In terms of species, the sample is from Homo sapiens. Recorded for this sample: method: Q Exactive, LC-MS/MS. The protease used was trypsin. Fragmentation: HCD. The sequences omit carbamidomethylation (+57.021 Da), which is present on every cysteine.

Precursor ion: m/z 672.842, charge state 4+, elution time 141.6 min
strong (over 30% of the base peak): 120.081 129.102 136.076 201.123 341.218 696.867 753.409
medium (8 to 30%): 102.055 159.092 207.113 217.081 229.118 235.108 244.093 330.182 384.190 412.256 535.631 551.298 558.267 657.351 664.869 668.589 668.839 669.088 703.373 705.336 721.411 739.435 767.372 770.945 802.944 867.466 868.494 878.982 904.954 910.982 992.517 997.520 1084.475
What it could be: {"KWDQFYSEVLGRPTTLSETM(+15.99)RK": "highly likely, 90%"}
Mods: oxidation on M20
Formula: C119H186N32O37S
Matched intensity: 81%
Backbone bonds with an ion: 10 of 21
Taxon: Homo sapiens
Observed mass: 2687.339 Da
Order not fixed by the main ion series: K1-Q4, G11-T15, S17-E18, T19-K22
Labelled peaks: 102.055 -> Imm-E, 120.081 -> Imm-F, 129.102 -> y1-H2O, 136.076 -> Imm-Y, 159.092 -> Imm-W, 201.123 -> int LS, 217.081 -> int SE, 229.118 -> int EV, 244.093 -> int DQ, 384.190 -> y6 2+, 535.631 -> y14 3+, 551.298 -> y4, 558.267 -> b4, 664.869 -> y12-CH4SO 2+, 668.589 -> prec-NH3 4+, 668.839 -> prec-NH3 4+ M+1, 669.088 -> prec-NH3 4+ M+2, 696.867 -> y12 2+, 703.373 -> y6-CH4SO, 705.336 -> b5, 721.411 -> y13-CH4SO 2+, 753.409 -> y13 2+, 767.372 -> y6, 770.945 -> y14-CH4SO 2+, 802.944 -> y14 2+, 867.466 -> y15 2+, 878.982 -> y16-CH4SO 2+, 904.954 -> b15 2+, 910.982 -> y16 2+, 992.517 -> y17 2+, 1084.475 -> b8